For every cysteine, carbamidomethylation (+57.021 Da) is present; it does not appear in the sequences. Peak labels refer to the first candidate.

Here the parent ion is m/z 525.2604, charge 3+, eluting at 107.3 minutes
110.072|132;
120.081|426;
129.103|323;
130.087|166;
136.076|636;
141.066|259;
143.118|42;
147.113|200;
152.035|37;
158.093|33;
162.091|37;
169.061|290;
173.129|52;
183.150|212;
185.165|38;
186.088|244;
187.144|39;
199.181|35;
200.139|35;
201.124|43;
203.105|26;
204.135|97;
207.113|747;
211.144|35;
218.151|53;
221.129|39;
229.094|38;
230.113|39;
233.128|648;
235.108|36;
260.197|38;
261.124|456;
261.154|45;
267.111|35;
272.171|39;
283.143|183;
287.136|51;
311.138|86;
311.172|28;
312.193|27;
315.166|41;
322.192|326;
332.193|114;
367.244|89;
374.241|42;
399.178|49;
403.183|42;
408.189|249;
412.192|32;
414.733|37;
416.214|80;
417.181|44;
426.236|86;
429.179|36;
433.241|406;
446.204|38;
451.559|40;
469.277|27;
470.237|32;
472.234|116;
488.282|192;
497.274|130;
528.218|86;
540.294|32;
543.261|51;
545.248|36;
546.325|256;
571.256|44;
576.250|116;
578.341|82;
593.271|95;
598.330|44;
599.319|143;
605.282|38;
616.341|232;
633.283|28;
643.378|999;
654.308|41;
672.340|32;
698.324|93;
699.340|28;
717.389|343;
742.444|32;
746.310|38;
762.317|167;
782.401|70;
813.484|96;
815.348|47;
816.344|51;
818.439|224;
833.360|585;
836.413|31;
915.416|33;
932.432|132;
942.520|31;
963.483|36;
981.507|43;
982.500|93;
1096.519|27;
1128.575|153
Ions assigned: 136.076 is Y immonium, 120.081 is F immonium, 717.389 is y6, 129.103 is y1-H2O, 169.061 is b2-NH3, 186.088 is b2, 616.341 is y5, 818.439 is y7, 147.113 is y1, 488.282 is y4, 283.143 is b3, 130.087 is y1-NH3, 1128.575 is y9, 599.319 is y5-NH3, 576.250 is b5-NH3, 593.271 is b5, 571.256 is int PYFY, 981.507 is y8, 374.241 is y3, 260.197 is y2, 446.204 is b4, 963.483 is y8-H2O, 429.179 is b4-NH3, 158.093 is a2, 470.237 is int QNNL
Leading candidate: ANPYFYTTQNNLK
Confidence: firm, 99%
PTMs: none | Explained intensity: 33% | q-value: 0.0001 | Precursor neutral mass: 1572.759 Da | Residues the ladder does not order: A1-N2

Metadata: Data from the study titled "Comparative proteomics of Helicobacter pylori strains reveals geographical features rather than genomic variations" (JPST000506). Conditions of this sample: organism: Helicobacter pylori. The digesting enzyme was trypsin.